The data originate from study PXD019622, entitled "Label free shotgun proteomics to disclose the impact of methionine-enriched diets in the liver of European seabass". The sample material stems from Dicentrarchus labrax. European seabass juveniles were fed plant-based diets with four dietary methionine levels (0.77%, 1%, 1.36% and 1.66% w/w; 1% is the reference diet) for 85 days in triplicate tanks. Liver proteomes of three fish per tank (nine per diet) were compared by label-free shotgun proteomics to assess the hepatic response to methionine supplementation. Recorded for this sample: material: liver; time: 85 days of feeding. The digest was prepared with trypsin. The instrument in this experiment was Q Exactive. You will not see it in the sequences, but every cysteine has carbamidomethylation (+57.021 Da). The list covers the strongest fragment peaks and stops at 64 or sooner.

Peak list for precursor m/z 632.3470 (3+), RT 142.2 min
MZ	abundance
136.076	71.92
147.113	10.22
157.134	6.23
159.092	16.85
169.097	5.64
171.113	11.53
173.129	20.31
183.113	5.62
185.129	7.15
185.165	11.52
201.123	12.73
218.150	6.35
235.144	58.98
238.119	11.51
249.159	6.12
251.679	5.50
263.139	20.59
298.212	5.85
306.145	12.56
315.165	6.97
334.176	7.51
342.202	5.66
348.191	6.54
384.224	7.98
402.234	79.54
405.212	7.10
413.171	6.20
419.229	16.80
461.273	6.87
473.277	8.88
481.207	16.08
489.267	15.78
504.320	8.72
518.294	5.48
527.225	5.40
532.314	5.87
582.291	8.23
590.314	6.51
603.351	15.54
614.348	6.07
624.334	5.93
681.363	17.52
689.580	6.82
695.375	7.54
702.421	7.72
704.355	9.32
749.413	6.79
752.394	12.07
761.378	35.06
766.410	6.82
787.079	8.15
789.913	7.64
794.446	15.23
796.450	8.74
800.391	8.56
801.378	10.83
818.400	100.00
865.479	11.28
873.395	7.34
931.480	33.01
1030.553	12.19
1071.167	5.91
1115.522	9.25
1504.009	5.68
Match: YVAAYLLAVLGGNTSPSAK, near certain
Modifications: none
Formula: C87H139N21O26
Calculated mass: 1894.0200 Da
Bonds covered: 15 of 18
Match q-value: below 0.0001
Taxon: Dicentrarchus labrax
Precursor neutral mass: 1894.019 Da
Peak annotations:
y1 +K: 147.11
y2 +A: 218.15
y4 +PS: 402.23
y5 +S: 489.27
y6 +T: 590.31
y7 +N: 704.36
y8 +G: 761.38
y9 +G: 818.40
y10 +L: 931.48
y11 +V: 1030.55
b2 +YV: 263.14
b3 +A: 334.18
b4 +A: 405.21
b6 +YL: 681.36
b7 +L: 794.45
b8 +A: 865.48
y2-NH3: 201.12
y4-H2O: 384.22
y9-H2O: 800.39
y9-NH3: 801.38
a2: 235.14
int(LA-CO): 157.13
int(VA): 171.11
int(LA): 185.13
int(LLA): 298.21
int(AAY): 306.15
int(AYL): 348.19
int(AAYL): 419.23
int(AYLL): 461.27
Imm-Y: 136.08